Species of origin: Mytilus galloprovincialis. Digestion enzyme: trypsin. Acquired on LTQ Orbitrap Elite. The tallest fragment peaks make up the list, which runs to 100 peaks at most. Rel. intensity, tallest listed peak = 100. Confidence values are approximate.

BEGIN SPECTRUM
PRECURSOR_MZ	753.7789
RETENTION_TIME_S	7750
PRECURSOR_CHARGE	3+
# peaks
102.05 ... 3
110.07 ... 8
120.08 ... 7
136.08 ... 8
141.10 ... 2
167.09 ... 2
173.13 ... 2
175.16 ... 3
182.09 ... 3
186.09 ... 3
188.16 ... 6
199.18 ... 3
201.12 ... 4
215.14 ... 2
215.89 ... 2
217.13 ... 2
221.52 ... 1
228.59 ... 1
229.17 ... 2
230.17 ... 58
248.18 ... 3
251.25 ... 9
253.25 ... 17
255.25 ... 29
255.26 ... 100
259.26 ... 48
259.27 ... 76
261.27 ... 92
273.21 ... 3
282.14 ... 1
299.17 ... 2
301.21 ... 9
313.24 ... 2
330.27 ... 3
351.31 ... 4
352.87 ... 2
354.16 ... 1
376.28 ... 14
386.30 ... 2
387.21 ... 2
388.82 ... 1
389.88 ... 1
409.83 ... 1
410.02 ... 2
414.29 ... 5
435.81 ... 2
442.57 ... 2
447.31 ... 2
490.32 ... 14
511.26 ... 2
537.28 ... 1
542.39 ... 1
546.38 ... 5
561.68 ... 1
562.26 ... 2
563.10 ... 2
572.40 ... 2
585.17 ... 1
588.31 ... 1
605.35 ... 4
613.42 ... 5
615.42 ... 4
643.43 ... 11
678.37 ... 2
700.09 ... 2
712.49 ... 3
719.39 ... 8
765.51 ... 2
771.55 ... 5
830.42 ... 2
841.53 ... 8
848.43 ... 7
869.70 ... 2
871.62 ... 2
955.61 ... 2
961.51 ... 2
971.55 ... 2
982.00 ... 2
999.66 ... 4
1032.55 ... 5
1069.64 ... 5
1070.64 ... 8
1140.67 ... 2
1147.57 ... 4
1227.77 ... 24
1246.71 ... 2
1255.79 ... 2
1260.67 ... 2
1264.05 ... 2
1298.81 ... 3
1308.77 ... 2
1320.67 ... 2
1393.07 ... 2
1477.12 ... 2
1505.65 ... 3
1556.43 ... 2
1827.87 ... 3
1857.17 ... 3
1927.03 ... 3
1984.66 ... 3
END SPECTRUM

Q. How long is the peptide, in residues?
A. Peptide length = 14 residues.

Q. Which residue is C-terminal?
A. Lysine, symbol K.

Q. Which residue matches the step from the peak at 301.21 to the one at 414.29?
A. Observed 113.08, residue mass 113.08, matched to leucine or isoleucine (L/I).

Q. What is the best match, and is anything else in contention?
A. (+229.16)-ALK(+229.16)VEIDALENDNK(+229.16)
Estimated confidence: firm

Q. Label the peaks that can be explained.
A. y1 (376.28); y2 (490.32); y3 (605.35); y4 (719.39); y5 (848.43); y6 (961.51); y7 (1032.55); y8 (1147.57); y9 (1260.67); b1 (301.21); b2 (414.29); b3 (771.55); b4++ (435.81); b5 (999.66); b7 (1227.77); b8 (1298.81); y5-H2O (830.42); y13-NH3++ (971.55); a1 (273.21); a2 (386.30); E immonium (102.05); cleaved tag (230.17)

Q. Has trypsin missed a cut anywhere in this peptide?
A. Total missed: 1 (after K3).

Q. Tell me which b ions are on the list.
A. b1, b2, b3, b4, b5, b7 and b8.

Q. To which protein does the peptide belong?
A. C1q domain-containing protein (MGAL_10B077345, A0A8B6E1C7), residues 137 to 150.